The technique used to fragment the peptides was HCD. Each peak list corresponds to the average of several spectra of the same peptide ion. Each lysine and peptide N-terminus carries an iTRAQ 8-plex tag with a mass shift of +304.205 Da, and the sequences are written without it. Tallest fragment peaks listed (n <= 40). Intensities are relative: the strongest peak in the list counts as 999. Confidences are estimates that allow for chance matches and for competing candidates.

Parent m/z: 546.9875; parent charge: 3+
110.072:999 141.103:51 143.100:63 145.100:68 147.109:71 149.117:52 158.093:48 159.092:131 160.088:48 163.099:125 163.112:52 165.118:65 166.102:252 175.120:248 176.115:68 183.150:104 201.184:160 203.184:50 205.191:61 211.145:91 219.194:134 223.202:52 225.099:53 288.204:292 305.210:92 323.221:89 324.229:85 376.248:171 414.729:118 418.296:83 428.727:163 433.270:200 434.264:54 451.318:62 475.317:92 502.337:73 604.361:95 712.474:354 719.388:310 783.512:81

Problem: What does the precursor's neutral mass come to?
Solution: 1637.941 Da, from (m/z − 1.00728) × 3.

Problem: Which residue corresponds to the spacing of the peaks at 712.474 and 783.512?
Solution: A residue mass of 71.037, that of alanine (A), matches the observed gap of 71.038.

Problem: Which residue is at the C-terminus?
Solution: R = arginine.

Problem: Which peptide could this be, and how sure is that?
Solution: AVEDHAPILITR
Conf.: almost certain
Other possibilities: none found

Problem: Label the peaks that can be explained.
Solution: 110.072 [imm H], 712.474 [y6+], 719.388 [b4+], 175.120 [y1+], 376.248 [b1+], 428.727 [b5++], 183.150 [internal PI-CO], 604.361 [b3+], 475.317 [b2+], 305.210 [whole tag], 211.145 [internal PI], 324.229 [internal PIL], 783.512 [y7+], 502.337 [y4+], 158.093 [y1-NH3+]